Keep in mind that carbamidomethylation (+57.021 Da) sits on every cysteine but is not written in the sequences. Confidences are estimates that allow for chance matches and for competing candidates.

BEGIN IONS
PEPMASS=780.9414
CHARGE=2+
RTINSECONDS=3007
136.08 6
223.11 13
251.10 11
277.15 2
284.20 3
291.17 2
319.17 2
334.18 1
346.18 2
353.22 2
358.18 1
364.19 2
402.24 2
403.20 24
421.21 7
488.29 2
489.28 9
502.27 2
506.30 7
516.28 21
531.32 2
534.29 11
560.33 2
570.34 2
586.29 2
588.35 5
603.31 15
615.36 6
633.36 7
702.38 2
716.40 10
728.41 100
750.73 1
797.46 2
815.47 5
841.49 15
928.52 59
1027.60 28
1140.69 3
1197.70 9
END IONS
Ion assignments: 136.08: Y immonium, 223.11: a2, 251.10: b2, 277.15: internal YL, 284.20: internal LGL, 334.18: internal YLG, 346.18: b3-18, 353.22: internal LPAA, 364.19: b3, 403.20: b4-18, 421.21: b4, 489.28: y5, 506.30: a5, 516.28: b5-18, 534.29: b5, 615.36: b6-18, 633.36: b6, 702.38: b7-18, 728.41: y8, 815.47: b8-18, 841.49: y9, 928.52: y10, 1027.60: y11, 1197.70: y13
Leading candidate: SYLGLVSLPAASVAGR - 0.99
Modified residues: none | Molecular formula: C70H117N19O21 | Calculated mass: 1559.8671 Da | Precursor mass error: +0.7 ppm | Matched intensity: 87% | Bond coverage: 8 of 15 | Protein match: Disabled homolog 2-interacting protein (DAB2IP, Q5VWQ8) | Position in protein: 289-304 | Species: Homo sapiens | Observed mass: 1559.868 Da | Residues whose order the peaks leave open: S1-Y2, P9-A11, S12-R16

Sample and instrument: The sample material stems from Homo sapiens. Frag. method: HCD.